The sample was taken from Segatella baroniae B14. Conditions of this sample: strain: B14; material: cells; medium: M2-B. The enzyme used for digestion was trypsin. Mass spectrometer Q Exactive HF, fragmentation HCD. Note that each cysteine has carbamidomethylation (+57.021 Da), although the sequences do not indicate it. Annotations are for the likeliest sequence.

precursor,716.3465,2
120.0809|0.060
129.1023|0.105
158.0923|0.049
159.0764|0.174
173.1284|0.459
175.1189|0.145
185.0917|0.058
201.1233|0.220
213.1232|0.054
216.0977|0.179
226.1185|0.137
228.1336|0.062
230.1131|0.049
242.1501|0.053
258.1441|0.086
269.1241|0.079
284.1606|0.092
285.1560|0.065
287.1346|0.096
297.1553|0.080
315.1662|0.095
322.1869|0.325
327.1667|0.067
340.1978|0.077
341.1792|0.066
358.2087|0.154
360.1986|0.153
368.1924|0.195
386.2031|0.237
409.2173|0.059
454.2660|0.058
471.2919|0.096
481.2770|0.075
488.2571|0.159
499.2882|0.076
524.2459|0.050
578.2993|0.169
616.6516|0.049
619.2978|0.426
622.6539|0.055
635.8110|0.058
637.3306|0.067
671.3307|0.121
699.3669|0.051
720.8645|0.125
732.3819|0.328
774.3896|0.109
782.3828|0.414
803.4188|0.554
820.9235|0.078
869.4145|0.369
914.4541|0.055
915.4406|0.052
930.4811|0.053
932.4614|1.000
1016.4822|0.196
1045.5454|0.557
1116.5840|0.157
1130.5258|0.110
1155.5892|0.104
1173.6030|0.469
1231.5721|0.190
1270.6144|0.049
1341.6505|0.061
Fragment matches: {"y1+ +R": 175.1189, "y2+ +F": 322.1869, "y6+": 782.3828, "y7+ +S": 869.4145, "y8+ +F": 1016.4822, "y9+ +N": 1130.5258, "y10+ +T": 1231.5721, "b2+ +TV": 201.1233, "y1-NH3+": 158.0923, "b3-H2O+": 284.1606, "a2+": 173.1284, "imm. F": 120.0809}
Proposed peptide: TVTNFSPTFDFR
Certainty: 99%
Calculated mass: 1430.6830 Da
Intensity explained: 26%
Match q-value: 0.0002
Precursor neutral mass: 1430.678 Da
Further peaks fit a co-eluting peptide: TGVGAIEAIMQGQR [z=2] - b2+ 159.0764, b3+ 258.1441, b4+ 315.1662, y3+ 360.1986, b5+ 386.2031, y4+ 488.2571, b6+ 499.2882, y5+ 619.2978, b8+ 699.3669, y6+ 732.3819, y7+ 803.4188, y8+ 932.4614, y9+ 1045.5454, y10+ 1116.5840, y11+ 1173.6030